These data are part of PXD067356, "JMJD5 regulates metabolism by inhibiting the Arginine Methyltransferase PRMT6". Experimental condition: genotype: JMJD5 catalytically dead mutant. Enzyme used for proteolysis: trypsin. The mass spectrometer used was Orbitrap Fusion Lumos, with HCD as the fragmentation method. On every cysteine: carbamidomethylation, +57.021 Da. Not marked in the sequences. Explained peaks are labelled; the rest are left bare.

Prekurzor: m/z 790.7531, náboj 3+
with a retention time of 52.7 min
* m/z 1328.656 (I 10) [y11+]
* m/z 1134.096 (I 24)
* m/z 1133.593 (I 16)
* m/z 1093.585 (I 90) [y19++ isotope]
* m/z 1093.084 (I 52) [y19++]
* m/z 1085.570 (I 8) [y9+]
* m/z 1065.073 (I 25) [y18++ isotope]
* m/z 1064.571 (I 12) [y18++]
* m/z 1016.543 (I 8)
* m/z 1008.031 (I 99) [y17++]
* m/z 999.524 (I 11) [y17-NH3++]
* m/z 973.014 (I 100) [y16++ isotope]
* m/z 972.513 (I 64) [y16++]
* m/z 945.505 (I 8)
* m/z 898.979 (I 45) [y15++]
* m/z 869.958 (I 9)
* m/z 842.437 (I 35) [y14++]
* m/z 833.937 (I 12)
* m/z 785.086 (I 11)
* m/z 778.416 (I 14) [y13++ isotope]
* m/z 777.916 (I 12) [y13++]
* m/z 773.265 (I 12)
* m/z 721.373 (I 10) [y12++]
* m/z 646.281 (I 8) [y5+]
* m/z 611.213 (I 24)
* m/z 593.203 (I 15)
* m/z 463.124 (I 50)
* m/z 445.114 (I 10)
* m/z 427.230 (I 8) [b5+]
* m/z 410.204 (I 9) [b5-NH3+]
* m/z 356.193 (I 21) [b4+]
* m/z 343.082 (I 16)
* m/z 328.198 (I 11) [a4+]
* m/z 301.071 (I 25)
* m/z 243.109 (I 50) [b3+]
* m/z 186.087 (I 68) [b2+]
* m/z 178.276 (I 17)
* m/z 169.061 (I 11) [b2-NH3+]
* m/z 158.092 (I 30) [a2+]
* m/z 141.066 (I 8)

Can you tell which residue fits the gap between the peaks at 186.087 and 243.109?
Difference 57.022, in line with glycine (G) (residue mass 57.021).

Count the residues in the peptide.
Its length is 21 residues.

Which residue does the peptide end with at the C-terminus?
The residue is lysine (K).

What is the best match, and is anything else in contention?
NAGLAFIELINEGRLLCHAMK
Chance of being right: 99%
Runners-up: none

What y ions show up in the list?
y5, y9, y11, y12, y13, y14, y15, y16, y17, y18 and y19.

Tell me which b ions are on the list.
b2, b3, b4 and b5.

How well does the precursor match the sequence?
Calculation gives m/z 790.7522, hence an error of +1.1 ppm.

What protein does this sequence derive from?
Neurobeachin (NBEA, Q8NFP9, Homo sapiens), residues 1955 to 1975 (other genes whose proteins hold it: 1).